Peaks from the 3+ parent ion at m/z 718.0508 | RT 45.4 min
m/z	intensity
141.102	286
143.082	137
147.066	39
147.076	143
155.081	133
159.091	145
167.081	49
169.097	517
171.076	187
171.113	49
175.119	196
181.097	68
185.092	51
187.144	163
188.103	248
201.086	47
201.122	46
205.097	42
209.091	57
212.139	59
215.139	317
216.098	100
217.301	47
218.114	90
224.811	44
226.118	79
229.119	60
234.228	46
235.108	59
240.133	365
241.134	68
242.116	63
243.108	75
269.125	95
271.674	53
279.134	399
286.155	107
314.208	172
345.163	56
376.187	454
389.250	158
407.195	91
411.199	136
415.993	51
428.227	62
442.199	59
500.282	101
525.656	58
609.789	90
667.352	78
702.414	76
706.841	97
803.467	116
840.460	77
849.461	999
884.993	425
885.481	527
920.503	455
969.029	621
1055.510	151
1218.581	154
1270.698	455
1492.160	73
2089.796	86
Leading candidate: NTPAAPSSRPGLAETALELTR
Probability correct: 0.90
PTMs: none; Monoisotopic mass: 2151.1284 Da; Precursor mass error: +1.0 ppm; Intensity explained: 42%; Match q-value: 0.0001; From protein: Peroxin 11C (MMYC01_204729, A0A175W5H6); Location: 201-221; Organism: Madurella mycetomatis; Measured neutral mass: 2151.131 Da; Order not shown by the fragments: N1-T2, P6-R9, P10-E14, A16-E18, L19-T20
Fragment assignments: y1 (175.119), y3 (389.250), y6 (702.414), y7 (803.467), y12 (1270.698), y16^2+ (849.461), y17^2+ (884.993), y18^2+ (920.503), y19^2+ (969.029), b2 (216.098), y4-H2O (500.282), y16-H2O^2+ (840.460), a2 (188.103), PAA internal (240.133), PSSR internal (428.227)

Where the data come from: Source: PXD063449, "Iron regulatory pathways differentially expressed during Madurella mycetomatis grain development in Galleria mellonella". Origin (species): Madurella mycetomatis. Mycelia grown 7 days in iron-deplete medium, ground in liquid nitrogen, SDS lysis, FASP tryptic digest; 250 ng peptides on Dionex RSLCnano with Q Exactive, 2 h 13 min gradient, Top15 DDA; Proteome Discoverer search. The sample: strain: MM55; material: mycelia; treatment: iron limitation; time: 7 days; medium: iron-deplete yeast nitrogen base with glucose and glutamine, pH 6.5; extract: SDS lysate, FASP tryptic digest. Digestion was done with trypsin. Spectra were recorded on Q Exactive using HCD fragmentation.